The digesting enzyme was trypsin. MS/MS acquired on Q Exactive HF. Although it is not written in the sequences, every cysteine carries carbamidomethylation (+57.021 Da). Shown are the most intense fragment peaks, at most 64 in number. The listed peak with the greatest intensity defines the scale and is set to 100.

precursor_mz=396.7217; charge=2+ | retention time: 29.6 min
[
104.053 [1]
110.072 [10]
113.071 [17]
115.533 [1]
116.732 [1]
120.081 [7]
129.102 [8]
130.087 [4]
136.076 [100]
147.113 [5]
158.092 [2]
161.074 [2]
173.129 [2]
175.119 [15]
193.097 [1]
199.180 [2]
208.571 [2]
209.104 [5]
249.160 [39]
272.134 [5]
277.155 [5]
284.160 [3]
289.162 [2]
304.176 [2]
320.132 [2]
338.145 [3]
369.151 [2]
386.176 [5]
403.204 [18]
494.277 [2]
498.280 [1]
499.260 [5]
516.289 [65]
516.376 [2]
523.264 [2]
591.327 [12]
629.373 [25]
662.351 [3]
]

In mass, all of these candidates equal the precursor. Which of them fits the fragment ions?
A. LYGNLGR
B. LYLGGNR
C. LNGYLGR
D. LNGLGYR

Select B (LYLGGNR).

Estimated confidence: highly likely, 85%
Ions assigned:
136.076  imm(Y)
516.289  y5
249.160  a2
403.204  y4
175.119  y1
277.155  b2
499.260  y5-NH3
386.176  y4-NH3
272.134  y2-NH3
158.092  y1-NH3
289.162  y2